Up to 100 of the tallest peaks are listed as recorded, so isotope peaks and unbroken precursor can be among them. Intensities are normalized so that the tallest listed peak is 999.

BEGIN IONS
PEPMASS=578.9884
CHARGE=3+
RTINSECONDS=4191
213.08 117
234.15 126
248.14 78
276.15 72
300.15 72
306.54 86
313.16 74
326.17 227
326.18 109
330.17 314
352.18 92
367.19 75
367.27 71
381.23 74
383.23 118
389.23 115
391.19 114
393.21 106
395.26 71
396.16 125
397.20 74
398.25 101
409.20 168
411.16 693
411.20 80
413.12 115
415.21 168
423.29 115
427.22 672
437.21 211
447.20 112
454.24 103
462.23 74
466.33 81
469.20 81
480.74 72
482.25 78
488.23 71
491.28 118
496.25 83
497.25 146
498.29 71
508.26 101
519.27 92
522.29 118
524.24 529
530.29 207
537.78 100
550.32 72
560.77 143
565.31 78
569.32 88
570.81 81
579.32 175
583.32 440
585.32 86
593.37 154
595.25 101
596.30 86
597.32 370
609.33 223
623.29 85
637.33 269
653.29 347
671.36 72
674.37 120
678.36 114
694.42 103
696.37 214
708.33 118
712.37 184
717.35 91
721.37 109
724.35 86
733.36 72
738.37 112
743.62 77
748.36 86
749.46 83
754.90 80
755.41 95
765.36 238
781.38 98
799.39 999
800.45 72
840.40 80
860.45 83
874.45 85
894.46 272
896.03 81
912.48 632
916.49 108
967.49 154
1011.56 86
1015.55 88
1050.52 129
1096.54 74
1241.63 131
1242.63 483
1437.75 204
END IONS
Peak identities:
y2 +EK: 276.15
y3 +L: 389.23
y5 +GH: 583.32
y6 +E: 712.37
y7 +S: 799.39
y8 +L: 912.48
y9 +V: 1011.56
y11 +ET: 1241.63
y13 +PV: 1437.75
y14^2 +A: 754.90
b4: 395.26
y5-H2O: 565.31
y7-H2O: 781.38
y7-H2O^2: 391.19
y8-H2O: 894.46
a4: 367.27
int APVE: 397.20
int SEGH: 411.16
int PVET: 427.22
int EGHL: 437.21
Peptide candidates:
- ILAPVETVLSEGHLEK [very strong]
Modifications: none; Calculated monoisotopic mass: 1733.9564 Da; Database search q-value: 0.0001; Neutral mass: 1733.943 Da; Stretches of unproven order: E6-T7, G12-H13, E15-K16

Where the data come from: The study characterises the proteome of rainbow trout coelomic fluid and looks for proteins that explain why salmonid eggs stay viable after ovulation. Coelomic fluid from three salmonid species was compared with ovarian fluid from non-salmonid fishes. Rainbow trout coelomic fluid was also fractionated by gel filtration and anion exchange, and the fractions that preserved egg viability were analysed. Protease for the digest: trypsin. Spectrometer: timsTOF Pro.